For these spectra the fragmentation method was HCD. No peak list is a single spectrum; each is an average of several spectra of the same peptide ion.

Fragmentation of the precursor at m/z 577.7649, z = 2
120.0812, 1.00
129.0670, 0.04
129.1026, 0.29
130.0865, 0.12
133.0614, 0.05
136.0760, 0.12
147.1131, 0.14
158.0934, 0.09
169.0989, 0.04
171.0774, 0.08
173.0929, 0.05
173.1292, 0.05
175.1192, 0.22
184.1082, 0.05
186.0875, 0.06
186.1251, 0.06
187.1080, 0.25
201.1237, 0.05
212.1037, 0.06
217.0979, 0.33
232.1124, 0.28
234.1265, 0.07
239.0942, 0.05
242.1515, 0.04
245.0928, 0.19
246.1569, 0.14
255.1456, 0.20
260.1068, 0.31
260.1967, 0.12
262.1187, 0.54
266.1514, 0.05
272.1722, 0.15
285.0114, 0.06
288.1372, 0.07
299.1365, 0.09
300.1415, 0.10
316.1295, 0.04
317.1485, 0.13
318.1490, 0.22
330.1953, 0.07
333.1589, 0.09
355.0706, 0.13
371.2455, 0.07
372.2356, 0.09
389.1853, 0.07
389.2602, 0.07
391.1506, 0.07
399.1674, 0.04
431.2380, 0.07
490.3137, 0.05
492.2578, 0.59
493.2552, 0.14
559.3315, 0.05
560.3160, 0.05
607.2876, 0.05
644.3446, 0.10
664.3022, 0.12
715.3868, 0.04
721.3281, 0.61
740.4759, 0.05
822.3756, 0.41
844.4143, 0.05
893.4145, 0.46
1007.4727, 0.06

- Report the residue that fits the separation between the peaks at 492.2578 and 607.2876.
  The spacing of 115.0298 matches aspartate (D), whose residue mass is 115.0269.

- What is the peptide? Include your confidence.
  #1 FNATGGDGYPR (prob. 0.99)

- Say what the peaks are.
  120.0812 = immonium F, 721.3281 = y7, 492.2578 = y4, 262.1187 = b2, 893.4145 = y9, 822.3756 = y8, 318.1490 = internal-GYP, 175.1192 = y1, 255.1456 = y2-NH3, 245.0928 = b2-NH3, 272.1722 = y2, 493.2552 = y4 isotope, 664.3022 = y6, 136.0760 = immonium Y, 158.0934 = y1-NH3, 333.1589 = b3, 234.1265 = a2, 186.0875 = internal-NA, 607.2876 = y5, 173.0929 = internal-AT, 316.1295 = b3-NH3

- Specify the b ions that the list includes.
  b2 and b3.